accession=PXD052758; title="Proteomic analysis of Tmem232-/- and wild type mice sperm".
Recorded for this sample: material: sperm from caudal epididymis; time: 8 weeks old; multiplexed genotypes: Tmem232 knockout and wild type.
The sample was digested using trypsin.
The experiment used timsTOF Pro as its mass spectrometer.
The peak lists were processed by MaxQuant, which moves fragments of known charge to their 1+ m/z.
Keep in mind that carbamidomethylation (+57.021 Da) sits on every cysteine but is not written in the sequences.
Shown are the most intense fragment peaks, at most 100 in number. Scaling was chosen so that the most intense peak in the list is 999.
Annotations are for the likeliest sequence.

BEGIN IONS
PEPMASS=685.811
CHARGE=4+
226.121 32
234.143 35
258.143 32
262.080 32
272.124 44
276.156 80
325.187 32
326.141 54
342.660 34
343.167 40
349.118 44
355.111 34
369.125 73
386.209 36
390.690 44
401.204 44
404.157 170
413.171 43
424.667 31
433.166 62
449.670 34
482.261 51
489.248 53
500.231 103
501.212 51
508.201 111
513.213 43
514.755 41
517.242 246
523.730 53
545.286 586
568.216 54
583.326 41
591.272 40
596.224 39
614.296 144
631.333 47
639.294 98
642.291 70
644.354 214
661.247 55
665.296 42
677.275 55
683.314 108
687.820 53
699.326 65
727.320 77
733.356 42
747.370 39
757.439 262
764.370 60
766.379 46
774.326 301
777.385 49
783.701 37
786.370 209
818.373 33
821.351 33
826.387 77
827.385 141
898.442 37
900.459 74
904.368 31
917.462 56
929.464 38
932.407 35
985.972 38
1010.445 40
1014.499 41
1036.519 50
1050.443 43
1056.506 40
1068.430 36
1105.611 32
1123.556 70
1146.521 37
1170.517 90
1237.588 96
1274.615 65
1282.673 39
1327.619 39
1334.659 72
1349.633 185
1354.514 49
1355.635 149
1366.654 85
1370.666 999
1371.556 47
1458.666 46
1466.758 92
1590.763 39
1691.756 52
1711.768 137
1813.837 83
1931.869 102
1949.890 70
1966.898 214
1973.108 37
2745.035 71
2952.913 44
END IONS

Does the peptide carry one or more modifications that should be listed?
None to report.

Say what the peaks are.
* 774.326 = b(6)
* 517.242 = b(4)
* 1966.898 = y(18)
* 786.370 = y(6)
* 404.157 = b(3)
* 614.296 = b(5)
* 1711.768 = y(15)
* 683.314 = y(12)++
* 639.294 = y(5)
* 1237.588 = y(11)
* 276.156 = y(2)
* 1949.890 = y(18)-NH3
* 1123.556 = y(9)
* 489.248 = a(4)
* 1036.519 = y(8)
* 349.118 = int. TCS
* 513.213 = int. PCPGT
* 258.143 = y(2)-H2O

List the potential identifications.
CKDLPCPGTCSVQGGSHIFTFDEK (99%)

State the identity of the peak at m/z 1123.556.
For m/z 1123.556, the assignment is y(9): the last 9 residues (SHIFTFDEK), charge 1+.

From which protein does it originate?
Mucin-2 (Muc5b, E9Q5I3), residues 420 to 443.